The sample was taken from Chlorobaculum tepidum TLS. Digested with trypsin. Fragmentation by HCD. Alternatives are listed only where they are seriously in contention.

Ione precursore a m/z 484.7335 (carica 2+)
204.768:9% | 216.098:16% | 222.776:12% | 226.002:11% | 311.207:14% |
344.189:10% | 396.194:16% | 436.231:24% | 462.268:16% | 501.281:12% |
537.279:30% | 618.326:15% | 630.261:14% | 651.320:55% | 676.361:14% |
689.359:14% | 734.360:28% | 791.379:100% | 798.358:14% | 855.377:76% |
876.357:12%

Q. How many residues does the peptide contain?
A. It contains 8 residues.

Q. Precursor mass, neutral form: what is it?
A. 967.452 Da, obtained as 2 × (m/z − 1.00728).

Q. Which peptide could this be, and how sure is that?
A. IGM[+15.9949]NTNFR [firm, 99%]

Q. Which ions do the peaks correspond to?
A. 216.098 internal NT, 436.231 y3, 537.279 y4, 630.261 b6-NH3, 651.320 y5, 734.360 y6-CH4SO, 791.379 y7-CH4SO, 798.358 y6, 855.377 y7

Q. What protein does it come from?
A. Heterodisulfide reductase, subunit A/hydrogenase, delta subunit, putative (CT0867, Q8KE25), residues 639 to 646.